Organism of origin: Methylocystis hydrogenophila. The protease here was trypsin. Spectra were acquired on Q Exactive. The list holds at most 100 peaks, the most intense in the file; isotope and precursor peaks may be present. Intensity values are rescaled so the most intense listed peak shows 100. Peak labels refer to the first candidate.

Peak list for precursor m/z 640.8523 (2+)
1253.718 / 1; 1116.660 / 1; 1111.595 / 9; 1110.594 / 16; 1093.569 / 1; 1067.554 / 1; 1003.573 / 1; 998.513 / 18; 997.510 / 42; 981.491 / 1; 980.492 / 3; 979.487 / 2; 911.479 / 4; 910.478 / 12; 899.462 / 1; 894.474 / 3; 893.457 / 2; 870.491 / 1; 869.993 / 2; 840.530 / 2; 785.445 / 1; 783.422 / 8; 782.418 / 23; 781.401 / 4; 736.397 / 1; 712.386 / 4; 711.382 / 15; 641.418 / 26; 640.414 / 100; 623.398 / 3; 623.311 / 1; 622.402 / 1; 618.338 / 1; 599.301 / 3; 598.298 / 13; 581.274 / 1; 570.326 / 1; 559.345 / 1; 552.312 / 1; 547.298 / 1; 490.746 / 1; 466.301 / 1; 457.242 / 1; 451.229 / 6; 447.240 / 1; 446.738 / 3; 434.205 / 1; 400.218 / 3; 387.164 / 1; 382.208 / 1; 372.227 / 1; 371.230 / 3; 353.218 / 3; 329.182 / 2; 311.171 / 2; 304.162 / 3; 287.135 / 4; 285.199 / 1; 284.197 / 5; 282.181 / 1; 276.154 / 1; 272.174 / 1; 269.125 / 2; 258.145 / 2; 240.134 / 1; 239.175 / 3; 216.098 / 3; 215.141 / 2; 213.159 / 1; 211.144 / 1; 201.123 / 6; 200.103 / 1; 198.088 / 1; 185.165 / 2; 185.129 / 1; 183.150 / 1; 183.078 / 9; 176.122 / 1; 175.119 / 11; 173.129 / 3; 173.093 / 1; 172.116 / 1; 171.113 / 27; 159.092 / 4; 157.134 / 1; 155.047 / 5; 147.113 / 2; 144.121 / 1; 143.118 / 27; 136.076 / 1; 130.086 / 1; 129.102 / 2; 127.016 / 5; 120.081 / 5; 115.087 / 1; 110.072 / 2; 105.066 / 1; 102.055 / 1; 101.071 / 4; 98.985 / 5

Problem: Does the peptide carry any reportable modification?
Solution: Nope.

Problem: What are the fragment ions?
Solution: y1 +R at 175.119 | y2 +E at 304.162 | y3 +F at 451.229 | y4 +F at 598.298 | y5 +L at 711.382 | y6 +A at 782.418 | y7 +Q at 910.478 | y8 +S at 997.510 | y9 +I at 1110.594 | b2 +AV at 171.113 | b3 +I at 284.197 | b4 +S at 371.230 | b6 +QA at 570.326 | y2-NH3 at 287.135 | y3-NH3 at 434.205 | y4-NH3 at 581.274 | y7-NH3 at 893.457 | y7-H2O(2+) at 446.738 | y8-NH3 at 980.492 | y8-NH3(2+) at 490.746 | y9-NH3 at 1093.569 | b4-H2O at 353.218 | b6-H2O at 552.312 | a2 at 143.118 | AL-CO internal at 157.134 | IS-CO internal at 173.129 | AL internal at 185.129 | VI-CO internal at 185.165 | SQ-H2O internal at 198.088 | QA internal at 200.103 | IS internal at 201.123 | VI internal at 213.159 | SQ internal at 216.098 | ISQ-H2O internal at 311.171 | ISQ internal at 329.182 | ISQA internal at 400.218 | Imm-Q at 101.071 | Imm-E at 102.055 | Imm-F at 120.081 | a2 13C at 144.121 | b2 13C at 172.116 | y1 13C at 176.122 | b3 13C at 285.199 | y7-H2O(2+) 13C at 447.240 | y4 13C at 599.301 | y5 13C at 712.386 | y6 13C at 783.422 | y7 13C at 911.479 | y8-NH3 13C at 981.491 | y8 13C at 998.513 | y9 13C at 1111.595

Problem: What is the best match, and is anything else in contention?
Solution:
1. AVISQALFFER: 0.99

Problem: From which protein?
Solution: Response regulator (F7D13_09570, A0ABX6EHM1, Methylocystis rosea), residues 247 to 257; number of other genes with the same peptide: 1.